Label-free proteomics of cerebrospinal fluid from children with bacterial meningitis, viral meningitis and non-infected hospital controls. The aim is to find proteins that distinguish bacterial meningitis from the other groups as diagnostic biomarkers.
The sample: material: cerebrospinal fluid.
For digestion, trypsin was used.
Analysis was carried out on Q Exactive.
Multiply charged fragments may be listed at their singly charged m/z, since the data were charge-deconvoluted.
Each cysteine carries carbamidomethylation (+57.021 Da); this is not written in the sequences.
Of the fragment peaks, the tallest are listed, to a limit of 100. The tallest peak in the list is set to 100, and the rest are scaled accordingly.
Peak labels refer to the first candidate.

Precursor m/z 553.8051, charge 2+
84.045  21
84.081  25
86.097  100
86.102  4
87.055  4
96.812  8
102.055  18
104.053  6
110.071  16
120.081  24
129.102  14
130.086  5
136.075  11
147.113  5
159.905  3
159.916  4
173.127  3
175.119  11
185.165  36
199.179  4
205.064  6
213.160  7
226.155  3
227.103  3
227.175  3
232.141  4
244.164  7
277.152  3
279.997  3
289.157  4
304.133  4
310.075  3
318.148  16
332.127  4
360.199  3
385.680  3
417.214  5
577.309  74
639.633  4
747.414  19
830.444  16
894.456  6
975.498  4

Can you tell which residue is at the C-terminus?
R, arginine.

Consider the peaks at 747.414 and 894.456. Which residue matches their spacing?
Here the gap is 147.042, a match for methionine (M) with oxidation with its residue mass of 147.035.

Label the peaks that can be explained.
| m/z | ion |
|---|---|
| 86.097 | immonium L/I |
| 104.053 | immonium M |
| 120.081 | immonium F |
| 175.119 | y1+ |
| 185.165 | a2+ |
| 205.064 | M(ox)G internal |
| 213.160 | b2+ |
| 232.141 | y2+ |
| 289.157 | y5++ |
| 304.133 | VM(ox)G internal |
| 318.148 | M(ox)GI internal |
| 360.199 | b3+ |
| 417.214 | b4+ |
| 577.309 | y5+ |
| 747.414 | y7+ |
| 894.456 | y8+ |
| 975.498 | y9-H2O+ |

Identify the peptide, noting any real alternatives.
LVM(ox)GIPTFGR (99%)

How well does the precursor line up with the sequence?
The deviation from the calculated m/z of 553.8050 is +0.2 ppm.

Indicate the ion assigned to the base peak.
Ion immonium L/I is the peak at m/z 86.097: the immonium ion of leucine or isoleucine.

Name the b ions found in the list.
b2, b3 and b4.